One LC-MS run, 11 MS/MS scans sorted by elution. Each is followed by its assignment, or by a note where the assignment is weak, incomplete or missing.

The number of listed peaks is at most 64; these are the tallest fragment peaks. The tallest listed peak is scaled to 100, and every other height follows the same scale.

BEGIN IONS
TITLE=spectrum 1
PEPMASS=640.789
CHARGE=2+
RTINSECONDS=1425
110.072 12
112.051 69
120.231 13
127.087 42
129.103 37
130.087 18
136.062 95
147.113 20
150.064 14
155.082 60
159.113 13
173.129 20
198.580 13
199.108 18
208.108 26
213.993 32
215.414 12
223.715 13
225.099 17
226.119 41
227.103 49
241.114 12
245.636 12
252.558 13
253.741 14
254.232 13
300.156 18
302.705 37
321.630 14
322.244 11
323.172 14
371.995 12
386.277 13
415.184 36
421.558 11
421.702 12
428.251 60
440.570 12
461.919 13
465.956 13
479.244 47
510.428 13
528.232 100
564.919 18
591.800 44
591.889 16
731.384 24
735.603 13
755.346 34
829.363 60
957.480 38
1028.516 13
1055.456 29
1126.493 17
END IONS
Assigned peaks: 147.113: y1+ | 428.251: y4+ | 829.363: y7+ | 415.184: y7++ | 1055.456: y9+ | 528.232: y9++ | 1126.493: y10+ | 155.082: b2+ | 226.119: b3+ | 323.172: b4+ | 129.103: y1-H2O+ | 130.087: y1-NH3+ | 731.384: y7-H3PO4+ | 957.480: y9-H3PO4+ | 479.244: y9-H3PO4++ | 1028.516: y10-H3PO4+ | 208.108: b3-H2O+ | 755.346: b8-H3PO4+ | 127.087: a2+ | 591.800: p-H3PO4++ | 199.108: internal PE-CO | 227.103: internal PE | 110.072: imm. H
Possible identities:
#1 GPAPEPHS(ph)PPSK, probability 99%

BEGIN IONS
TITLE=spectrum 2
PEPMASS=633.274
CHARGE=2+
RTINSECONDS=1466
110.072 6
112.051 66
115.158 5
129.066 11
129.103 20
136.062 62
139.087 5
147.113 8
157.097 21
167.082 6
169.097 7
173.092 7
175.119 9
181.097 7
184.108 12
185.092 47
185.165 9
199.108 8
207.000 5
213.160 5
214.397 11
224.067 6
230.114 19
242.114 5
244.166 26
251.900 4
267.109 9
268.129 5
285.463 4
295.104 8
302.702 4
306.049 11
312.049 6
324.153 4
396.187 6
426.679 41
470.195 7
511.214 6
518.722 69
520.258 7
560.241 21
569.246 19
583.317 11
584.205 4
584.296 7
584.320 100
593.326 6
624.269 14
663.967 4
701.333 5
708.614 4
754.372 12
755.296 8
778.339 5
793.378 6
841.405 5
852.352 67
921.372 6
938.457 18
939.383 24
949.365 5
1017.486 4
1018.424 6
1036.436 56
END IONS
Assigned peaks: 147.113: y1+ | 244.166: y2+ | 755.296: y6+ | 852.352: y7+ | 426.679: y7++ | 939.383: y8+ | 470.195: y8++ | 1036.436: y9+ | 518.722: y9++ | 569.246: y10++ | 129.066: b2+ | 230.114: b3+ | 129.103: y1-H2O+ | 754.372: y7-H3PO4+ | 841.405: y8-H3PO4+ | 921.372: y8-H2O+ | 938.457: y9-H3PO4+ | 1018.424: y9-H2O+ | 520.258: y10-H3PO4++ | 560.241: y10-H2O++ | 396.187: b5-H2O+ | 624.269: p-H2O++ | 157.097: internal PS-CO | 167.082: internal PS-H2O | 173.092: internal AT | 181.097: internal TP-H2O | 185.092: internal PS | 199.108: internal TP
Possible identities:
#1 GATPSPSNET(ph)PK, probability 90%
#2 GATPSPS(ph)NETPK, probability 10%
Same sequence; the site is what is uncertain.

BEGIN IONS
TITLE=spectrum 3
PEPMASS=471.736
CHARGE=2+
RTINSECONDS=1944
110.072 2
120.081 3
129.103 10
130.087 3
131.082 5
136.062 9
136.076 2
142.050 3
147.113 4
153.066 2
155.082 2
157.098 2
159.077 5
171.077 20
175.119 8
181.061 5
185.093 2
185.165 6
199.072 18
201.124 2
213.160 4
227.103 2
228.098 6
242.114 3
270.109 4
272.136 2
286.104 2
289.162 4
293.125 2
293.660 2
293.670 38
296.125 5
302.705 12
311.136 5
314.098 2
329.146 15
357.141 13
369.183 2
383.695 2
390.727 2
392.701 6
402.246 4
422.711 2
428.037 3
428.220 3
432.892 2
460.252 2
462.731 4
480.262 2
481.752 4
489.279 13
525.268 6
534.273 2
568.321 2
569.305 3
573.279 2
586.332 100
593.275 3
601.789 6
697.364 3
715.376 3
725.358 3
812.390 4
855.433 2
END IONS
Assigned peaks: 175.119: y1+ | 289.162: y2+ | 402.246: y3+ | 489.279: y4+ | 586.332: y5+ | 293.670: y5++ | 715.376: y6+ | 392.701: y7++ | 855.433: y8+ | 428.220: y8++ | 159.077: b2+ | 228.098: b3+ | 357.141: b4+ | 272.136: y2-NH3+ | 568.321: y5-H2O+ | 569.305: y5-NH3+ | 697.364: y6-H2O+ | 383.695: y7-H2O++ | 131.082: a2+ | 329.146: a4+ | 462.731: p-H2O++ | 157.098: internal PS-CO | 171.077: internal S(-h2o)E-CO | 181.061: internal S(-h2o)E-H2O | 185.093: internal PS | 199.072: internal S(-h2o)E | 201.124: internal SL | 227.103: internal EP | 270.109: internal AS(-h2o)E | 296.125: internal S(-h2o)EP
Possible identities:
#1 SAS(-h2o)EPSLNR, probability 90%

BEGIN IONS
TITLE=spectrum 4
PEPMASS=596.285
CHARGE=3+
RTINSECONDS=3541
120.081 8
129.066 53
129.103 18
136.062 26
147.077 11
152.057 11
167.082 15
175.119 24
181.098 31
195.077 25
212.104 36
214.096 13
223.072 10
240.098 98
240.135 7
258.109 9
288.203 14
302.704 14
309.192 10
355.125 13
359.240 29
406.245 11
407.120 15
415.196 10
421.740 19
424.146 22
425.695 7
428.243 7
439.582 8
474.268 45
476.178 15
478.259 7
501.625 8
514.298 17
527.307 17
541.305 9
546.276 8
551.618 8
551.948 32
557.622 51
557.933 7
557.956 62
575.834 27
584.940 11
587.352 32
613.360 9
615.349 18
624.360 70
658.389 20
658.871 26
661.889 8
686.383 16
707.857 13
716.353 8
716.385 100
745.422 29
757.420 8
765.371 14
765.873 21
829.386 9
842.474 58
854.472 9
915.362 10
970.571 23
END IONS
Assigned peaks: 175.119: y1+ | 288.203: y2+ | 514.298: y4+ | 615.349: y5+ | 686.383: y6+ | 757.420: y7+ | 854.472: y8+ | 240.135: b5-H3PO4++ | 915.362: b9-H2O+
Possible identities:
#1 KSPS(ph)PPDGSPAATPEIR, probability 50%
#2 KS(ph)PSPPDGSPAATPEIR, probability 30%
#3 KSPSPPDGS(ph)PAATPEIR, probability 10%
Same sequence; the site is what is uncertain.

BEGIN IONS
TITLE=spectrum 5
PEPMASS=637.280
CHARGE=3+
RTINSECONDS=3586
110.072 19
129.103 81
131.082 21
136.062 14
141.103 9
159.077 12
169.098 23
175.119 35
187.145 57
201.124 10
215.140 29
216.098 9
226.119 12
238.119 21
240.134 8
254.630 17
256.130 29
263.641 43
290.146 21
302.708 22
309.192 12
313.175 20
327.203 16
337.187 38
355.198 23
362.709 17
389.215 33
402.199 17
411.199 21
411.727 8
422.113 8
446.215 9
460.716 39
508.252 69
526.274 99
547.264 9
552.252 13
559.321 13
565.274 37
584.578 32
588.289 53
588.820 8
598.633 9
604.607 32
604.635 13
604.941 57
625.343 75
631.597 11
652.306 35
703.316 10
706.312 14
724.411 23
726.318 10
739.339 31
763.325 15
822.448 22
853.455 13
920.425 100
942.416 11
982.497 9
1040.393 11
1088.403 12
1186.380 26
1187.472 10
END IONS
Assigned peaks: 411.199: y4+ | 508.252: y5+ | 254.630: y5++ | 565.274: y6+ | 652.306: y7+ | 739.339: y8+ | 215.140: b2+ | 547.264: y6-H2O+ | 1040.393: b10-H2O+ | 187.145: a2+ | 631.597: p-NH3+++ | 110.072: imm. H
Possible identities:
#1 TLS(ph)QSSESGTLSSGPPGHT, probability 25%
#2 TLSQS(ph)SESGTLSSGPPGHT, probability 25%
#3 TLSQSS(ph)ESGTLSSGPPGHT, probability 15%
#4 TLSQSSES(ph)GTLSSGPPGHT, probability 15%
Same sequence; the site is what is uncertain.

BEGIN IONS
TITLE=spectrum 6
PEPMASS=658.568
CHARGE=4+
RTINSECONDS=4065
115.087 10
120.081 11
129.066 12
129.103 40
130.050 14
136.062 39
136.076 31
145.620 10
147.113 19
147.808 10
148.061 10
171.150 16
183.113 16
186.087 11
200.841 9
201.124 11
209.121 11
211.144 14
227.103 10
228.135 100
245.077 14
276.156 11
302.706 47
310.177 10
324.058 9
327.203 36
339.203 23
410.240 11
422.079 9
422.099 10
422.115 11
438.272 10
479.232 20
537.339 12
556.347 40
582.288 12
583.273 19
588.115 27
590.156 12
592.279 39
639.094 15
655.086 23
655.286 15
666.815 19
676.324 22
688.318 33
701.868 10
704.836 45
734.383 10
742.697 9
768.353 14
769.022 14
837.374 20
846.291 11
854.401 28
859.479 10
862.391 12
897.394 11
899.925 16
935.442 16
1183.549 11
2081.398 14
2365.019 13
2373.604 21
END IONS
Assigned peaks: 147.113: y1+ | 556.347: y5+ | 479.232: y8++ | 1183.549: y10+ | 592.279: y10++ | 676.324: y12++ | 704.836: y13++ | 862.391: y16++ | 769.022: y22+++ | 129.066: b2+ | 228.135: b3+ | 327.203: b4+ | 537.339: b6+ | 129.103: y1-H2O+ | 859.479: y8-H3PO4+ | 583.273: y10-H2O++ | 339.203: internal PLQ | 410.240: internal PLQA | 438.272: internal VPLQ | 582.288: internal PLQAGD
Possible identities:
#1 GAVVPLQAGDGEEGPAPEPHS(ph)PPSKK, probability 90%

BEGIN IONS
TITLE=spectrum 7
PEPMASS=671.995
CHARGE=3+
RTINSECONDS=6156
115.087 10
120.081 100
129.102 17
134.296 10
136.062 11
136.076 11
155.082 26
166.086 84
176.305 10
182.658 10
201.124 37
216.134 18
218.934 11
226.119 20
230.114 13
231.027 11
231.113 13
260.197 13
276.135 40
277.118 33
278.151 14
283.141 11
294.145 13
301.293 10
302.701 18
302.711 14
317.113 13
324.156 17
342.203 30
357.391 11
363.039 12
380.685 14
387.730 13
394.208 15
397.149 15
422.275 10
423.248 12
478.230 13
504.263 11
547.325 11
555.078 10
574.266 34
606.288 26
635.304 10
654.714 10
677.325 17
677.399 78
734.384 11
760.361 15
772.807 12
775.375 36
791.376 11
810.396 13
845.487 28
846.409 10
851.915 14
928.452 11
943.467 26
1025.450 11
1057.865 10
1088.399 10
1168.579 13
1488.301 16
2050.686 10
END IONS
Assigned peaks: 166.086: y1+ | 294.145: y2+ | 216.134: b2+ | 397.149: b3+ | 775.375: b7+ | 943.467: b9+ | 1168.579: b11+ | 810.396: b16++ | 276.135: y2-H2O+ | 277.118: y2-NH3+ | 677.399: b7-H3PO4+ | 387.730: b8-H3PO4++ | 845.487: b9-H3PO4+ | 423.248: b9-H3PO4++ | 851.915: b17-H2O++ | 155.082: internal GP | 226.119: internal PQ | 230.114: internal TQ | 283.141: internal PQG | 324.156: internal PPE | 394.208: internal PAPQ | 547.325: internal PPLAPA | 606.288: internal PQGPPE | 120.081: imm. F
Possible identities:
#1 SKT(ph)PPLAPAPQGPPEATQF, probability 95%

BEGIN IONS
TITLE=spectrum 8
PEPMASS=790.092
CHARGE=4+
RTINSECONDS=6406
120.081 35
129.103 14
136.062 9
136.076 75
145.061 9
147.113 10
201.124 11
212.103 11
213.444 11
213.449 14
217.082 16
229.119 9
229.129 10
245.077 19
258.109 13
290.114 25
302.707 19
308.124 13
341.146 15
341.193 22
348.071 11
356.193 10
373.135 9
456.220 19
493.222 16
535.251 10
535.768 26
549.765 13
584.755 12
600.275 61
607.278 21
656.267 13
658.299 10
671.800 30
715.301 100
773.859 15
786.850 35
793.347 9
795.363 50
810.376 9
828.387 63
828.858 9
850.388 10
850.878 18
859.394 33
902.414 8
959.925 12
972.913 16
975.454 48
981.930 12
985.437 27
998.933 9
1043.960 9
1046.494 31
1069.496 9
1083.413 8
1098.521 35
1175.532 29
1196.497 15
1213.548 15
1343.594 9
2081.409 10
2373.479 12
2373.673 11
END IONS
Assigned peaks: 147.113: y1+ | 341.193: y3+ | 456.220: y4+ | 600.275: y6+ | 715.301: y7+ | 828.387: y8+ | 975.454: y9+ | 1046.494: y10+ | 1175.532: y11+ | 145.061: b2+ | 308.124: b3+ | 859.394: b8+ | 1083.413: b10+ | 1196.497: b11+ | 656.267: b12++ | 129.103: y1-H2O+ | 810.376: y8-H2O+ | 850.388: y16-NH3++ | 290.114: b3-H2O+ | 985.437: b10-H3PO4+ | 493.222: b10-H3PO4++ | 1098.521: b11-H3PO4+ | 549.765: b11-H3PO4++ | 1213.548: b12-H3PO4+ | 607.278: b12-H3PO4++ | 671.800: b13-H3PO4++ | 828.858: b16-H3PO4++ | 201.124: internal LD-CO | 217.082: internal DE-CO | 229.119: internal LD | 245.077: internal DE | 258.109: internal EQ | 373.135: internal DEQ | 120.081: imm. F | 136.076: imm. Y
Possible identities:
#1 GSYLTHEAS(ph)GLDEQGEAREAFLN(deam)GSDGHK as its M+1 isotope, probability 90%

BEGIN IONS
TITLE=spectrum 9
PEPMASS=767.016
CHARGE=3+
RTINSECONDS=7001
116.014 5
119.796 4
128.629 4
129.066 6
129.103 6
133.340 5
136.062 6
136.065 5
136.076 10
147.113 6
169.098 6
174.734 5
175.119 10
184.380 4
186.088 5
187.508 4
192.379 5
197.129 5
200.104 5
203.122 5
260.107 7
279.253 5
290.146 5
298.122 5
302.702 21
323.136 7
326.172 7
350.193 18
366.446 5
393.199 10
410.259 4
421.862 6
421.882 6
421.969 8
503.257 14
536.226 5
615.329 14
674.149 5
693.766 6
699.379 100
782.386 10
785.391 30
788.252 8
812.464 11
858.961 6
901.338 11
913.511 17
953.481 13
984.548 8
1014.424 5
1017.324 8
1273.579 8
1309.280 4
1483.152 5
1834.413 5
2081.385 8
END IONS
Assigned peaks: 175.119: y1+ | 503.257: y5+ | 699.379: y7+ | 350.193: y7++ | 812.464: y8+ | 913.511: y9+ | 984.548: y10+ | 674.149: b6+ | 1017.324: b9+
Possible identities:
#1 SS(ph)SC(cam)GDTELLGQATLPVGSPSR, probability 30%
#2 S(ph)SSC(cam)GDTELLGQATLPVGSPSR, probability 30%
#3 SSS(ph)C(cam)GDTELLGQATLPVGSPSR, probability 25%
Same sequence; the site is what is uncertain.

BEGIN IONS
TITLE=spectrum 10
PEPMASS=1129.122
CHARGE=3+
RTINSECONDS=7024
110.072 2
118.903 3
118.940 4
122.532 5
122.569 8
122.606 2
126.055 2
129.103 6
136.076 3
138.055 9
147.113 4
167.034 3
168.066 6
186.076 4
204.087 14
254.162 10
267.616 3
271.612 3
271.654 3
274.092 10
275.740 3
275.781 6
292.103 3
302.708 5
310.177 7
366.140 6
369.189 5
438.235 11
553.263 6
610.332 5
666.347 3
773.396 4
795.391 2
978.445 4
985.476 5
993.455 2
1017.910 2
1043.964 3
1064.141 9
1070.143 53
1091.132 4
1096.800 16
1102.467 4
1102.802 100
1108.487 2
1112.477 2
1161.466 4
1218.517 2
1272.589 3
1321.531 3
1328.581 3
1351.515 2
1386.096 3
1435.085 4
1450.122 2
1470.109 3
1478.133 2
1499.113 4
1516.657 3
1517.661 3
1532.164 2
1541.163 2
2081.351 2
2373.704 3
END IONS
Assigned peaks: 147.113: y1+ | 310.177: y2+ | 438.235: y4+ | 553.263: y5+ | 666.347: y6+ | 795.391: y7+ | 1351.515: y11+ | 254.162: b2+ | 369.189: b3+ | 610.332: b5+ | 773.396: b6+ | 985.476: b8+ | 1272.589: b11+ | 1516.657: b13+ | 129.103: y1-H2O+ | 993.455: y9-H3PO4+ | 110.072: imm. H | 136.076: imm. Y | 1517.661: b13+ isotope
Possible identities:
#1 RPDIQYPDATDEDIT(ph)SHMES(ph)EELN(deam)GAYK, probability 90%

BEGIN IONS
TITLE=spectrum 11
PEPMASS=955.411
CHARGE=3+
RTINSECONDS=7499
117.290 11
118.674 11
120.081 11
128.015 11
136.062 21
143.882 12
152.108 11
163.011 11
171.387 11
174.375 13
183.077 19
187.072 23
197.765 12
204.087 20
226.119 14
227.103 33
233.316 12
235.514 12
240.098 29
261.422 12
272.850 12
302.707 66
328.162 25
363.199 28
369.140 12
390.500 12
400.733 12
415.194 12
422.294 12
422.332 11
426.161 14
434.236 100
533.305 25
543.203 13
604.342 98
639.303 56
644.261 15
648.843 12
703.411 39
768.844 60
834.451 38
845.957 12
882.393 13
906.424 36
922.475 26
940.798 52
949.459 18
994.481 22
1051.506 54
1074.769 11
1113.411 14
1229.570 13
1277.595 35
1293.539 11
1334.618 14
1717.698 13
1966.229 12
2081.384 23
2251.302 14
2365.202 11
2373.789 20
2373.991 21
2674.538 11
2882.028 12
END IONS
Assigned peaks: 363.199: y3+ | 434.236: y4+ | 533.305: y5+ | 604.342: y6+ | 703.411: y7+ | 834.451: y8+ | 994.481: y9+ | 1051.506: y10+ | 1277.595: y12+ | 639.303: y12++ | 1334.618: y13+ | 768.844: y15++ | 328.162: b5+ | 415.194: b6+ | 1113.411: b12+ | 1229.570: b14-H3PO4+ | 187.072: internal EG | 227.103: internal PE
Possible identities:
#1 GAGAASS(ph)TDSLDTLSN(deam)GPEGC(cam)MVAVATSR as its M+1 isotope, probability 85%

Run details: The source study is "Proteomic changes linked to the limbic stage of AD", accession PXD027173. Source organism: Homo sapiens. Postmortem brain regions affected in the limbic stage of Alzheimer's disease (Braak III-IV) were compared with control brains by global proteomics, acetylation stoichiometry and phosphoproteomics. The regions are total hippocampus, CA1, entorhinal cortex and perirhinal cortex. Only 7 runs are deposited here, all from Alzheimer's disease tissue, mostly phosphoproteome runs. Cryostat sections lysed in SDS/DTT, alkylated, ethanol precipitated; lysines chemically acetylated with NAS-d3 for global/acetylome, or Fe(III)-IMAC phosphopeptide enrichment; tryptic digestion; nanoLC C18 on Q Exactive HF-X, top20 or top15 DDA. The sample: material: brain tissue, hippocampal formation; clinical group: Alzheimer's disease (Braak stage III-IV); extract: Fe(III)-IMAC phosphopeptide enrichment. Digestion was done with trypsin. Peptides were fragmented with HCD.